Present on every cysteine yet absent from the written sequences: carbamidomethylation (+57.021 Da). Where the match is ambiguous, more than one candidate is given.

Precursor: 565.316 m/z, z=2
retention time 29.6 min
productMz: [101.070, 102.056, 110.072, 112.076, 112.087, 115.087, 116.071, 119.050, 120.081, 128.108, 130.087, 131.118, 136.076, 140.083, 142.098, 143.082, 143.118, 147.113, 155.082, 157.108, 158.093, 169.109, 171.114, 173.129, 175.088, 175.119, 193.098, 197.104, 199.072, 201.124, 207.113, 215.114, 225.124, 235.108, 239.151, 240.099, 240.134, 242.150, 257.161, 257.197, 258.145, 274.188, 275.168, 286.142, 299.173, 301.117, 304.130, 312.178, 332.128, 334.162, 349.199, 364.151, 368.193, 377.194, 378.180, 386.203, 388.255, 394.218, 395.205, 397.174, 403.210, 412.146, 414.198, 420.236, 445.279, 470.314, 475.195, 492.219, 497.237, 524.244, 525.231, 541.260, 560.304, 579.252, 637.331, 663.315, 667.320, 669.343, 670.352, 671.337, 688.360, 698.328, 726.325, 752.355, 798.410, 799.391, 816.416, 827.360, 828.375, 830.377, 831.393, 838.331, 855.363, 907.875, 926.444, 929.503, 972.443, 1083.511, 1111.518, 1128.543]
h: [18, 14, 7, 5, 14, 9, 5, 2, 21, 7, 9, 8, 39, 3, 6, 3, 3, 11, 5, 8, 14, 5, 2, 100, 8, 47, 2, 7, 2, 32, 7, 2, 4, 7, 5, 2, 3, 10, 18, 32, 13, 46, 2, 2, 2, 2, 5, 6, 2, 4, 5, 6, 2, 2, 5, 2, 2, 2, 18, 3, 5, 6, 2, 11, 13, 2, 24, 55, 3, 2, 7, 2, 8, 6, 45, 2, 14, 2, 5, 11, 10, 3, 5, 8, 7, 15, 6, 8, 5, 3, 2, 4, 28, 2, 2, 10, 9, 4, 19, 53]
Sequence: TVLQQDGLQK, probability 99%
Modified residues: none
Molecular formula: C48H84N14O17
Theoretical neutral mass: 1128.6139 Da
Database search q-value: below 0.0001
Source protein: TRAM domain-containing protein (HMPREF9195_00866, A0AA87TF92)
Neutral mass: 1128.617 Da
Stretches of unproven order: T1-V2
What each peak is: {"147.113": "y1", "275.168": "y2", "388.255": "y3", "445.279": "y4", "560.304": "y5", "688.360": "y6", "816.416": "y7", "929.503": "y8", "201.124": "b2", "130.087": "y1-NH3", "257.161": "y2-H2O", "258.145": "y2-NH3", "670.352": "y6-H2O", "671.337": "y6-NH3", "798.410": "y7-H2O", "799.391": "y7-NH3", "173.129": "a2", "299.173": "internal GLQ", "414.198": "internal QDGL", "101.070": "Q immonium"}

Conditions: Experimental condition: material: cell pellet. The digestion used trypsin. Instrument for these spectra: Q Exactive.